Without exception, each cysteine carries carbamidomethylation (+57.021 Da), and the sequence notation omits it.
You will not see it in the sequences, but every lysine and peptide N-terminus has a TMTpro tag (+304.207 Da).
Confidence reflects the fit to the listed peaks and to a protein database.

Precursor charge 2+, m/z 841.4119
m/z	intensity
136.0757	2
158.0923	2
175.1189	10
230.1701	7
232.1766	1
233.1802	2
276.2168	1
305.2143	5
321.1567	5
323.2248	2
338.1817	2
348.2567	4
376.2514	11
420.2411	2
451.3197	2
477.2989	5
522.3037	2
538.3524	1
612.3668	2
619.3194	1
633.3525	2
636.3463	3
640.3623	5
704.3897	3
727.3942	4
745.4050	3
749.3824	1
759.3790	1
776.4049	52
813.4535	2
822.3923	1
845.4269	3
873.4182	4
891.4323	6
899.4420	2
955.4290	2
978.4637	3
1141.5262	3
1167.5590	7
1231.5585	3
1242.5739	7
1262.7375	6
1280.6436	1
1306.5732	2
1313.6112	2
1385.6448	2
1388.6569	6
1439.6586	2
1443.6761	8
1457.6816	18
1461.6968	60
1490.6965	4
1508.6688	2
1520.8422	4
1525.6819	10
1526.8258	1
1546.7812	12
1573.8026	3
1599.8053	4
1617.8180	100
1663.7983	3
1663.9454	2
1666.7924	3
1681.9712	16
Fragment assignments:
y1	175.1189
y2	338.1817
y4	522.3037
y5	636.3463
y8	955.4290
y11	1306.5732
b1	376.2514
b2	477.2989
b3	640.3623
b4	727.3942
b6	899.4420
b9	1231.5585
y1-NH3	158.0923
y2-NH3	321.1567
y5-NH3	619.3194
y7-CH4SO	776.4049
y8-CH4SO	891.4323
y9-CH4SO	978.4637
y10-CH4SO	1141.5262
y11-CH4SO	1242.5739
b9-CH4SO	1167.5590
b10-CH4SO	1280.6436
a1	348.2567
a3	612.3668
imm(Y)	136.0757
tag ion	305.2143
Best hit: ATYSN(deam)GM(ox)NAIYR - high, 98%
Bonds covered: 10 of 11; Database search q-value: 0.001; From protein: Laminin subunit alpha-2 (LAMA2, A0A9F5ICV6); Protein positions: 147-158; Precursor neutral mass: 1680.809 Da

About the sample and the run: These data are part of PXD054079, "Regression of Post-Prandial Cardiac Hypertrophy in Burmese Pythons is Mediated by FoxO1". Organism: Python bivittatus. Experimental condition: material: heart ventricle tissue; mixed: pooled feeding timepoints (TMT multiplex). Protein cleavage by trypsin. The instrument used was Q Exactive HF-X. Where isotope peaks gave a fragment's charge, it was converted to its singly charged m/z.